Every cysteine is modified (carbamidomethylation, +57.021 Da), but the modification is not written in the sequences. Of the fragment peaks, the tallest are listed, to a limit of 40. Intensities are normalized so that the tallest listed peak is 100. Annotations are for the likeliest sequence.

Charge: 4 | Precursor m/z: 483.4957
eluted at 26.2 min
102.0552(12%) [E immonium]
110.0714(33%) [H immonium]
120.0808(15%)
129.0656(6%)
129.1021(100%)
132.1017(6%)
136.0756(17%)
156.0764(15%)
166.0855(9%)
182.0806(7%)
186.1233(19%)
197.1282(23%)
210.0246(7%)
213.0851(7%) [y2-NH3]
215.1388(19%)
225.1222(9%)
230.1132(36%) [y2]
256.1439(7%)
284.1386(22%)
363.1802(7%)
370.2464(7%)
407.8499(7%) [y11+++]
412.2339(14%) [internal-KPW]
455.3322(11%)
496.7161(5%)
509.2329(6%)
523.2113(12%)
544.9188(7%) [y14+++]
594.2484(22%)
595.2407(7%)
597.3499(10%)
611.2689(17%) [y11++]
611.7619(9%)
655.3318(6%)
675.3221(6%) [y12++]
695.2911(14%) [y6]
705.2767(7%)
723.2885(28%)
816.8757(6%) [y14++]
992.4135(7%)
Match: LGKPWKPGDKEPCAHPN (strong)
Mods: only the fixed ones
Formula: C86H131N25O24S
Mass error: +0.9 ppm
Share of listed intensity explained: 27%
Bond coverage: 5 of 16
Measured neutral mass: 1929.954 Da

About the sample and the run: The specimen is from Homo sapiens. Sarkosyl-insoluble filaments, HFIP disassembly, urea, reduction/alkylation, chymotrypsin digestion, STAGE-tip fractionation (5-60% MeCN), nanoLC C18, Q Exactive Plus, DDA top15. Recorded for this sample: material: prefrontal cortex, sarkosyl-insoluble filament extract; clinical group: FTLD-TDP type C; extract: sarkosyl-insoluble, chymotrypsin digest; fraction: 3. Protease for the digest: chymotrypsin. Run on Q Exactive Plus, fragmented with HCD.